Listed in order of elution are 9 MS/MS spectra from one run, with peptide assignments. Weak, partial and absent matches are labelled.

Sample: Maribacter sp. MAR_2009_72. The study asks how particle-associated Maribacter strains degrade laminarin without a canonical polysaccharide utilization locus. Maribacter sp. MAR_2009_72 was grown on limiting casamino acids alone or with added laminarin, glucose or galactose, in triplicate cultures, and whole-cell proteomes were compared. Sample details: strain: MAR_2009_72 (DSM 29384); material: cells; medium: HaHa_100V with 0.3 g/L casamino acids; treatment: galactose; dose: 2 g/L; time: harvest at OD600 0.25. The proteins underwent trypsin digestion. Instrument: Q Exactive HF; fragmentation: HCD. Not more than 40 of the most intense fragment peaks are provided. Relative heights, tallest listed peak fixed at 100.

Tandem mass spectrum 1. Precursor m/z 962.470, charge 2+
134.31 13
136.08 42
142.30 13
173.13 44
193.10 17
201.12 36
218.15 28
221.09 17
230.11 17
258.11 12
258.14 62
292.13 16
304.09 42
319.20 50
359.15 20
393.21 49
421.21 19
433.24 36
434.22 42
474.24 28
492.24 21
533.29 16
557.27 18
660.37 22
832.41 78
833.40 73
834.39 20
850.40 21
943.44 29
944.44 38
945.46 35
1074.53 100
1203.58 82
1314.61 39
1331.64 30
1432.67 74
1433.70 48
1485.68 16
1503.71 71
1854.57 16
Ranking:
1. SLGYATQEIQGDQVN(deam)TAK (0.95)
Peak identities: y2 at 218.15; y3 at 319.20; y4 at 434.22; y5 at 533.29; y8 at 833.40; y10 at 1074.53; y11 at 1203.58; y12 at 1331.64; y13 at 1432.67; y14 at 1503.71; b2 at 201.12; b3 at 258.14; b4 at 421.21; b5 at 492.24; b8 at 850.40; y9-H2O at 943.44; y9-NH3 at 944.44; y12-NH3 at 1314.61; b5-H2O at 474.24; b9-H2O at 945.46; a2 at 173.13; a4 at 393.21; internal-GY-CO at 193.10; internal-GY at 221.09; internal-TQ at 230.11; internal-TQE at 359.15; Imm-Y at 136.08

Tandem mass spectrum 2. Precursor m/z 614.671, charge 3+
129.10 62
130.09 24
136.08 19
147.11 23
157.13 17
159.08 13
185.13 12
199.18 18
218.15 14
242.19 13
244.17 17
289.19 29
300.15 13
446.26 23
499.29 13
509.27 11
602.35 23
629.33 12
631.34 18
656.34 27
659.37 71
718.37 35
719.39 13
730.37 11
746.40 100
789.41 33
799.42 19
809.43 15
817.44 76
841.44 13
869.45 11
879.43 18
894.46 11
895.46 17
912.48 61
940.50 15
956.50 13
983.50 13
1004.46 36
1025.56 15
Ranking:
1. LKQQVEDALASGGIE(me)AAK (0.85)
Peak identities: y1 at 147.11; y2 at 218.15; y3 at 289.19; y6 at 602.35; y7 at 659.37; y8 at 746.40; y9 at 817.44; b2 at 242.19; b7 at 841.44; b8 at 912.48; b9 at 1025.56; y1-H2O at 129.10; y1-NH3 at 130.09; y9-H2O at 799.42; b8-H2O at 894.46; b8-NH3 at 895.46; internal-AL-CO at 157.13; internal-AS at 159.08; internal-AL at 185.13; internal-DAL at 300.15

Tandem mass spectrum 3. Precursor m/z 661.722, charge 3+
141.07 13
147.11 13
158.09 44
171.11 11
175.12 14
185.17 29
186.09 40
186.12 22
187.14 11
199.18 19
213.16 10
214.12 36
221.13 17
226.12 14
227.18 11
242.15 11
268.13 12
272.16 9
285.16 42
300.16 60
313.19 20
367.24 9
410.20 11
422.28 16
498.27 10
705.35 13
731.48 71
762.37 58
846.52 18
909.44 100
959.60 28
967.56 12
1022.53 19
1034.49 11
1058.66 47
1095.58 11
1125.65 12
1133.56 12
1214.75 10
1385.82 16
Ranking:
1. NAVNVVGNGVVIDPVIFKK with an M+1 precursor (0.99)
Peak identities: y1 at 147.11; y3 at 422.28; y6 at 731.48; y8 at 959.60; y9 at 1058.66; y11 at 1214.75; y13 at 1385.82; b2 at 186.09; b3 at 285.16; b5 at 498.27; b3-NH3 at 268.13; a2 at 158.09; internal-VNV at 313.19

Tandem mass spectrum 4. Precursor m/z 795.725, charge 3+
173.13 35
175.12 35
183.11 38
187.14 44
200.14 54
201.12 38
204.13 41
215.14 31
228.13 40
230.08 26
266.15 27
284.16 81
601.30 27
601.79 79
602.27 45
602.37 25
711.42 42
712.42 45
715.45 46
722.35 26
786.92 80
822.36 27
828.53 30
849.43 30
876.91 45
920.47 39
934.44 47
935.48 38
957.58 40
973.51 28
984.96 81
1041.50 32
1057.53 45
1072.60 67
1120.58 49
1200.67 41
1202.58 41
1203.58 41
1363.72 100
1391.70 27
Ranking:
1. ISTLTDSEM(ox)GYLHATSLTQDGK with an M+1 precursor (0.60)
Peak identities: y2 at 204.13; y8 at 849.43; y9 at 920.47; y10 at 1057.53; b2 at 201.12; b2-H2O at 183.11; b3-H2O at 284.16; a2 at 173.13

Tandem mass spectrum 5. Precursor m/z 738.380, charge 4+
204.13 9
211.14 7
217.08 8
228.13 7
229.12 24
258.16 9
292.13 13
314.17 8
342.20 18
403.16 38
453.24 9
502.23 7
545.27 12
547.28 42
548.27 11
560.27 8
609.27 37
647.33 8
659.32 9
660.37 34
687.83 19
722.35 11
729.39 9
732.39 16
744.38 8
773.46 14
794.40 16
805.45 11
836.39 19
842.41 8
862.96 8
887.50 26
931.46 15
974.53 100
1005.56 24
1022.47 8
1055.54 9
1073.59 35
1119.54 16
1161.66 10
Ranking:
1. DLLYQVPLPGVAGNYAASPSVNIGGM(ox)SNK with an M+2 precursor (0.85)
Peak identities: y6 at 609.27; y7 at 722.35; y8 at 836.39; y11 at 1119.54; y11^2+ at 560.27; b2 at 229.12; b3 at 342.20; b6 at 732.39; y6-CH4SO at 545.27; internal-GVA at 228.13

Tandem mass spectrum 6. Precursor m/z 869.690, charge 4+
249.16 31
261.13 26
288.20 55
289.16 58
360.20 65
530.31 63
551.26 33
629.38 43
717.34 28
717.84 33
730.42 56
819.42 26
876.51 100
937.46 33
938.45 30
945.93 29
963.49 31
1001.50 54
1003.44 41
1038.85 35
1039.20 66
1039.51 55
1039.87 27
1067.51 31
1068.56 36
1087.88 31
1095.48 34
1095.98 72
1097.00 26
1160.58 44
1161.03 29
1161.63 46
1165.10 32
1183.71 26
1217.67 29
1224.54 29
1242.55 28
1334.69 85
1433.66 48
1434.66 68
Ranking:
1. VIM(ox)IDSSDFEGKFEFRPLEPGYGLTVGNALR with an M+2 precursor (0.90)
Peak identities: y2 at 288.20; y5 at 530.31; y6 at 629.38; y7 at 730.42; y12 at 1217.67; y19^2+ at 1068.56; y28^3+ at 1038.85; y29^3+ at 1087.88; b3 at 360.20

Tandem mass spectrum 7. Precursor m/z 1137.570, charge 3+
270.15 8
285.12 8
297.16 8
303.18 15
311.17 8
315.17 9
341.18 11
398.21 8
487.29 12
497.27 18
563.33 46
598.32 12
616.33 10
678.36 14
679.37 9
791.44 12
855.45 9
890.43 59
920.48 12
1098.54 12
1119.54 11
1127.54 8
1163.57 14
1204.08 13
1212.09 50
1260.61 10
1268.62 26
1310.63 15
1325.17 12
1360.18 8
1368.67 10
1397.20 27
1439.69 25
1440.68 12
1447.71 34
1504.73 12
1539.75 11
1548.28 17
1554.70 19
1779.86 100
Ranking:
1. AGVSSLTGSLLGNGSTNIPKDEFNEEIDFLGAR with an M+2 precursor (0.99)
Peak identities: y3 at 303.18; y5 at 563.33; y6 at 678.36; y7 at 791.44; y8 at 920.48; y10 at 1163.57; y11 at 1310.63; y12 at 1439.69; y13 at 1554.70; y15 at 1779.86; y15^2+ at 890.43; y22^2+ at 1212.09; y23^2+ at 1268.62; y24^2+ at 1325.17; y25^2+ at 1368.67; y26^2+ at 1397.20; y27^2+ at 1447.71; b4 at 315.17; b7 at 616.33; y25-NH3^2+ at 1360.18; b4-H2O at 297.16; b6-H2O at 497.27; b7-H2O at 598.32; b10-H2O at 855.45; internal-PKD at 341.18

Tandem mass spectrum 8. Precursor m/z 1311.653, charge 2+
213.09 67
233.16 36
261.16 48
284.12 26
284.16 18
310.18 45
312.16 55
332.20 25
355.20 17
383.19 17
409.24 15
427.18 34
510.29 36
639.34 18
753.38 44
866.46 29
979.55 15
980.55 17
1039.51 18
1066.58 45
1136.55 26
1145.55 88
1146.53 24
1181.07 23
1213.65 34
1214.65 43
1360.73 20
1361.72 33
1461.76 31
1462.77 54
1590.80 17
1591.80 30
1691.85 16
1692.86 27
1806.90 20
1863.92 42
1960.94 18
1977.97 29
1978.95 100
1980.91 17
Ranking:
1. LFAPDVNGN(deam)TETFFSLLNETVYK with an M+2 precursor (0.75)
2. LFAPDVN(deam)GNTETFFSLLNETVYK with an M+2 precursor (0.15)
Peak identities for the leading candidate: y2 at 310.18; y3 at 409.24; y4 at 510.29; y5 at 639.34; y6 at 753.38; y7 at 866.46; y8 at 979.55; y9 at 1066.58; y10 at 1213.65; y11 at 1360.73; y12 at 1461.76; y13 at 1590.80; y14 at 1691.85; y15 at 1806.90; y16 at 1863.92; y17 at 1977.97; b2 at 261.16; b3 at 332.20; y17-NH3 at 1960.94; y20-NH3^2+ at 1136.55; a2 at 233.16; internal-PD at 213.09; internal-APD at 284.12; internal-PDV at 312.16; internal-APDV at 383.19; y8 isotope at 980.55; y10 isotope at 1214.65; y12 isotope at 1462.77; y13 isotope at 1591.80; y14 isotope at 1692.86

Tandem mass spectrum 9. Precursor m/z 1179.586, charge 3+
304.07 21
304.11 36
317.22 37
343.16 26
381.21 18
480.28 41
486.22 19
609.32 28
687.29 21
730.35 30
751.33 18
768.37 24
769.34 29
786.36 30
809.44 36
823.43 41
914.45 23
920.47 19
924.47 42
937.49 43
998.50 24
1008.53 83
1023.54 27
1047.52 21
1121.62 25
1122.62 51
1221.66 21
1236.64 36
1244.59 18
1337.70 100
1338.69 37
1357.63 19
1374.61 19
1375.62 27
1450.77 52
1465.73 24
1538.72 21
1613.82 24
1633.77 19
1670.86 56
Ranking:
1. NLDE(me)NSVGASNFYINTLGYLTDIAQSLEYIGK (0.85)
Peak identities: y3 at 317.22; y4 at 480.28; y5 at 609.32; y7 at 809.44; y8 at 937.49; y9 at 1008.53; y10 at 1121.62; y11 at 1236.64; y12 at 1337.70; y13 at 1450.77; y14 at 1613.82; y15 at 1670.86; b3 at 343.16; b4 at 486.22; b6 at 687.29; b7 at 786.36; b14 at 1538.72; y8-NH3 at 920.47; y24-H2O^2+ at 1338.69; b7-H2O at 768.37; b7-NH3 at 769.34